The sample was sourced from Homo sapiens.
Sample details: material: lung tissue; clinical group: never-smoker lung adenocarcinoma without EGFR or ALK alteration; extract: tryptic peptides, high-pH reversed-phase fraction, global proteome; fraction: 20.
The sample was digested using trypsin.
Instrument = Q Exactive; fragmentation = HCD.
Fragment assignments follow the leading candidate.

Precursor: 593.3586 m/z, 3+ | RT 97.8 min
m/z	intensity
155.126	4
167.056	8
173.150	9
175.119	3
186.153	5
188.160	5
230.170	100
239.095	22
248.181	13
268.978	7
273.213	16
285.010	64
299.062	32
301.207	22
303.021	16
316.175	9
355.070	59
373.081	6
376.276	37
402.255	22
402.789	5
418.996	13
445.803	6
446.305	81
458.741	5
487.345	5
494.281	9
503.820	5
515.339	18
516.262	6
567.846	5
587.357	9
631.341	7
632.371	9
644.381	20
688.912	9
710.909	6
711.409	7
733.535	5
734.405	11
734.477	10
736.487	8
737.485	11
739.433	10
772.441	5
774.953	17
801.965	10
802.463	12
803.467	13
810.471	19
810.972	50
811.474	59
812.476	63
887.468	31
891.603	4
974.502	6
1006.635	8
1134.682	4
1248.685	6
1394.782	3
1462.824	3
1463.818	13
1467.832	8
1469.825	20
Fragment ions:
y1 +K[+229.1629]	376.276
y2 +K[+229.1629]	733.535
y3²⁺ +A	402.789
y4 +S	891.603
y4²⁺	446.305
y5 +D	1006.635
y5²⁺	503.820
y6 +Q	1134.682
y6²⁺	567.846
y7²⁺ +E	632.371
y8²⁺ +L	688.912
y9²⁺ +T	739.433
b1 +[+229.1629]-A	301.207
b2 +T	402.255
b3 +L	515.339
b4 +E	644.381
b5 +Q	772.441
b6 +D	887.468
b7 +S	974.502
a1	273.213
a3	487.345
prec-H2O³⁺	587.357
tag ion	230.170
Candidates:
1) [+229.1629]-ATLEQDSAK[+229.1629]K[+229.1629] | 99%
PTMs: a TMT 6/10/11-plex tag on the N-terminus, a TMT 6/10/11-plex tag on K9 and a TMT 6/10/11-plex tag on K10
Chemical formula: C69[13C]12H139N16[15N]3O24
Explained intensity: 40%
Cleavages seen: 9 of 9
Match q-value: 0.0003
Precursor neutral mass: 1777.054 Da
Stretches of unproven order: none